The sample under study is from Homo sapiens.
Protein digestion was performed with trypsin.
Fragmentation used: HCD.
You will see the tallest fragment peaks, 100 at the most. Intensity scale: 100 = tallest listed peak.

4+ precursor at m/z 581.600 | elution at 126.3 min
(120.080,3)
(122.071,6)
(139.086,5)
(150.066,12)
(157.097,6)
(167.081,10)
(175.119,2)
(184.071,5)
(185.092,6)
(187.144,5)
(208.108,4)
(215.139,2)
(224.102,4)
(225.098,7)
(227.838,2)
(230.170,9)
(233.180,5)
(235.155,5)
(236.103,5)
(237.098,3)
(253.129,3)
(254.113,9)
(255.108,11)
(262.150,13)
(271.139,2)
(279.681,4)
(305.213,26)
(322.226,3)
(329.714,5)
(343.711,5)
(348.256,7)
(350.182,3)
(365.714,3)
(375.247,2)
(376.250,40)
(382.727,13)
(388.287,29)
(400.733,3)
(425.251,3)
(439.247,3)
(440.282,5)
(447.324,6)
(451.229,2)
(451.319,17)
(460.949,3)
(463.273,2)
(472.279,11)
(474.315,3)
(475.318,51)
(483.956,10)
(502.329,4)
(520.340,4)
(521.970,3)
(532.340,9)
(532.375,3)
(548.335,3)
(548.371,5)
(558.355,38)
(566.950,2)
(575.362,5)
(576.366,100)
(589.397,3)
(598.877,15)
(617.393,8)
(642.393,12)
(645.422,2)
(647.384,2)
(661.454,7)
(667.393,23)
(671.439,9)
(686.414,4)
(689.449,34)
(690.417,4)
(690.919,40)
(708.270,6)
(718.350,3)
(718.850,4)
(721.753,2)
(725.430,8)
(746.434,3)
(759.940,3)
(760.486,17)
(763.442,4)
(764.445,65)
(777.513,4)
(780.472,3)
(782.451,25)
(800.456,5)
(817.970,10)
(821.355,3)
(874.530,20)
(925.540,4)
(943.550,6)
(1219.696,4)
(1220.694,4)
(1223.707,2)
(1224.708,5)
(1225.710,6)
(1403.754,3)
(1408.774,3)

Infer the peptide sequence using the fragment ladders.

The precursor has m/z 581.600 and charge 4+, which gives a neutral mass of 2322.371 Da.

With water plus a proton (19.018) as the starting point, the y ladder from the C-terminus reads:
y1 451.319: +432.301 = K(+304.21)
y3 667.393: +216.074 = a gap that could be D + T, or E + S
y4 764.445: +97.052 = P
The last y ion falls 1558.93 short of MH+, which corresponds to unidentified residues

b series, N-terminal residue first, counted from a proton (1.007):
b1 376.250: +375.243 = A with the terminal +304.21
b2 475.318: +99.068 = V
b3 576.366: +101.048 = T
b4 689.449: +113.083 = L/I
b5 760.486: +71.037 = A
b6 874.530: +114.044 = N
b7 943.550: +69.020 = S(-18.01)

Joining the ladders at b 943.550 and y 764.445: 616.39 = unidentified residues

Sequence with mass gaps: (+304.21)-AVTLANS(-18.01)[616.39 Da]P[216.074 Da]K(+304.21). Leu and Ile weigh the same, so both are written L.

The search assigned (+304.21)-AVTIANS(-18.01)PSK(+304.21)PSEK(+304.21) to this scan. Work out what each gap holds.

Gap 616.39 -> PSK(+304.21) (616.387)
Gap 216.074 -> SE (216.075)
Its calculated mass is 2322.373 Da, and the precursor gives 2322.371.

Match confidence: 90%
Marked peaks: 451.319 [y1], 667.393 [y3], 764.445 [y4], 382.727 [y4 2+], 598.877 [y5 2+], 642.393 [y6 2+], 690.919 [y7 2+], 460.949 [y7 3+], 725.430 [y8 2+], 483.956 [y8 3+], 782.451 [y9 2+], 521.970 [y9 3+], 817.970 [y10 2+], 376.250 [b1], 475.318 [b2], 576.366 [b3], 689.449 [b4], 760.486 [b5], 874.530 [b6], 943.550 [b7], 780.472 [b10 2+], 746.434 [y4-H2O], 558.355 [b3-H2O], 671.439 [b4-H2O], 925.540 [b7-H2O], 348.256 [a1], 447.324 [a2], 548.371 [a3], 661.454 [a4], 139.086 [S(-18.01)P-CO internal], 157.097 [PS-CO internal], 167.081 [S(-18.01)P internal], 184.071 [NS(-18.01) internal], 185.092 [PS internal], 187.144 [TI-CO internal], 215.139 [TI internal], 236.103 [S(-18.01)PS-H2O internal], 237.098 [ANS(-18.01)-H2O internal], 254.113 [S(-18.01)PS internal], 255.108 [ANS(-18.01) internal], 502.329 [SK(+304.21)-H2O internal], 520.340 [SK(+304.21) internal], 617.393 [PSK(+304.21) internal], 686.414 [S(-18.01)PSK(+304.21) internal], 305.213 [intact tag]